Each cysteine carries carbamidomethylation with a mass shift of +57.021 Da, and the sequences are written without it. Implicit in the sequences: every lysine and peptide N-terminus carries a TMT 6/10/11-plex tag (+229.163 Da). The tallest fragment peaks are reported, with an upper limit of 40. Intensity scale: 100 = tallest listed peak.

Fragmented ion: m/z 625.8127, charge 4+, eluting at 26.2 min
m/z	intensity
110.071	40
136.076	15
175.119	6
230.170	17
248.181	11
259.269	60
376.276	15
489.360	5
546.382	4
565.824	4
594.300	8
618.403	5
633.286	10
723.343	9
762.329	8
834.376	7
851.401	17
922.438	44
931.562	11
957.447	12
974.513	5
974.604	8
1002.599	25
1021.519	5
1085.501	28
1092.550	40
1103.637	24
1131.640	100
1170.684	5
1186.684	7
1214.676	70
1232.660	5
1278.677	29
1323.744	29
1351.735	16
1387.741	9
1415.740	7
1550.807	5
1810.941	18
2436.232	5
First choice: GGKETAEM[Oxidation]HYAQEQQYR (prob. 0.99)
Elemental formula: C101[13C]8H168N28[15N]2O35S; Error: -0.0 ppm; Explained intensity: 62%; Bonds covered: 10 of 16; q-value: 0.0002; Protein: Uncharacterized protein YfkD (yfkD, O34579); Organism: Bacillus subtilis; Neutral mass: 2499.222 Da
Peaks accounted for:
* 175.119 = y1
* 594.300 = y4
* 723.343 = y5
* 851.401 = y6
* 922.438 = y7
* 1085.501 = y8
* 931.562 = b5
* 1002.599 = b6
* 1131.640 = b7
* 1278.677 = b8
* 1415.740 = b9
* 834.376 = y6-NH3
* 1214.676 = b8-CH4SO
* 1351.735 = b9-CH4SO
* 974.604 = a6
* 1387.741 = a9
* 110.071 = imm(H)
* 136.076 = imm(Y)
* 230.170 = whole tag

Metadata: The sample analysed here came from Bacillus subtilis PY79. Recorded for this sample: strain: PY79; material: mature spores; extract: high pH reversed-phase peptide fraction; fraction: 2. Cleavage enzyme: trypsin. Instrument for these spectra: Orbitrap Fusion.